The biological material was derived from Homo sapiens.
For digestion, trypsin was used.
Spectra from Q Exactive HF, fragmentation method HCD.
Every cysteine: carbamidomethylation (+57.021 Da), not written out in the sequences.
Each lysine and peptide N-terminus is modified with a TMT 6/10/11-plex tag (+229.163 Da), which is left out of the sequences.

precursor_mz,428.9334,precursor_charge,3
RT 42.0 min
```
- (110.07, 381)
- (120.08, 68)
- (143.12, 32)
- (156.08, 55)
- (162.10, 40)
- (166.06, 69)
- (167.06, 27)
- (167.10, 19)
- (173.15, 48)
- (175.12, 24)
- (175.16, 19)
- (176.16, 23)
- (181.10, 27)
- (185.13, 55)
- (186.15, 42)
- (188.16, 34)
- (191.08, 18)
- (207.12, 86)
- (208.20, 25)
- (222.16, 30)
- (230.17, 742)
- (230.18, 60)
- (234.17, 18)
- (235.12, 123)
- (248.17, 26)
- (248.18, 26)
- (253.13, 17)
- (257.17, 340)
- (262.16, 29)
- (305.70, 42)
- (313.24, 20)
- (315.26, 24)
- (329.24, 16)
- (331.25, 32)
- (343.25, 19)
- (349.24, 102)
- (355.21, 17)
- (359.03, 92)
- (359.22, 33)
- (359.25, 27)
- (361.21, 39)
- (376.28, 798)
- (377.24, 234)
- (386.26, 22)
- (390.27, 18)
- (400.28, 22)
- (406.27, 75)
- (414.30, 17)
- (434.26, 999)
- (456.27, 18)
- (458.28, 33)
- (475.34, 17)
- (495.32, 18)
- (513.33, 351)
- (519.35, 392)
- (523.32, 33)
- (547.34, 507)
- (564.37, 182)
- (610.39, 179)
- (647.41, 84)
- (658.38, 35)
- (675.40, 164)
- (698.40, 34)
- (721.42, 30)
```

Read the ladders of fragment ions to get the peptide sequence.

The precursor's neutral mass is 1283.778 Da, given m/z 428.9334 and charge 3+.

y ions in order from the C-terminus, measured from water plus a proton (19.018):
y1 376.28: +357.26 = K(+229.16)
y2 513.33: +137.05 = H
y3 610.39: +97.06 = P
Last y ion to MH+: 674.40 = a gap (residues unknown)

b series, read from the N-terminus, starting from a proton (1.007):
b1 377.24: +376.23 = F with the terminal +229.16
b2 434.26: +57.02 = G
b3 547.34: +113.08 = L/I
b4 675.40: +128.06 = Q
From the last b ion to the whole peptide (MH+, less water): 591.38 = a gap (residues unknown)

The peptide matched here is FGLQPHK; its mass is calculated as 1283.776 Da. These steps cannot tell L from I.

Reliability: 99%
Peak labels:
110.07 imm H
120.08 imm F
207.12 int PH-CO
230.17 intact tag
235.12 int PH
257.17 y2²⁺
305.70 y3²⁺
349.24 a1
359.25 y1-NH3
361.21 y4-NH3²⁺
376.28 y1
377.24 b1
406.27 a2
434.26 b2
495.32 y2-H2O
513.33 y2
519.35 a3
547.34 b3
610.39 y3
647.41 a4
658.38 b4-NH3
675.40 b4
721.42 y4-NH3